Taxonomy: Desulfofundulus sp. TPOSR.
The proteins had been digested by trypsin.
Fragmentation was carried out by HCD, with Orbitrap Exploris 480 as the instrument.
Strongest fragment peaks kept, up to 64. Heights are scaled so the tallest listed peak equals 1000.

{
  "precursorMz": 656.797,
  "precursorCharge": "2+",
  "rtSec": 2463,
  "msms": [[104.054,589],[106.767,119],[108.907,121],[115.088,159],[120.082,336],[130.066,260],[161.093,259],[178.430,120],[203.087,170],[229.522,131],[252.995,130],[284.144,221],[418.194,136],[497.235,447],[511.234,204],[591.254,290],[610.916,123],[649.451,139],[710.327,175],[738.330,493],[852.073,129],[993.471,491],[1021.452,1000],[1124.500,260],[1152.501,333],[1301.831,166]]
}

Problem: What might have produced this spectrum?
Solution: GFDRDFPWMAA (prob. 99%)

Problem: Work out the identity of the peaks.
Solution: 104.054 is immonium M; 120.082 is immonium F; 161.093 is y2; 203.087 is internal-MA; 284.144 is internal-PW; 418.194 is b7²⁺; 497.235 is y8²⁺; 511.234 is b8²⁺; 591.254 is b5; 710.327 is a6; 738.330 is b6; 993.471 is y8; 1021.452 is b8; 1124.500 is a9; 1152.501 is b9

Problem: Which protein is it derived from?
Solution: SEC-C motif-containing protein (SAMN02745219_03519, A0A1M6MT38, Desulfofundulus thermosubterraneus), residues 87 to 97.

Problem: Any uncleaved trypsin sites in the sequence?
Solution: 1 left uncut: after R4.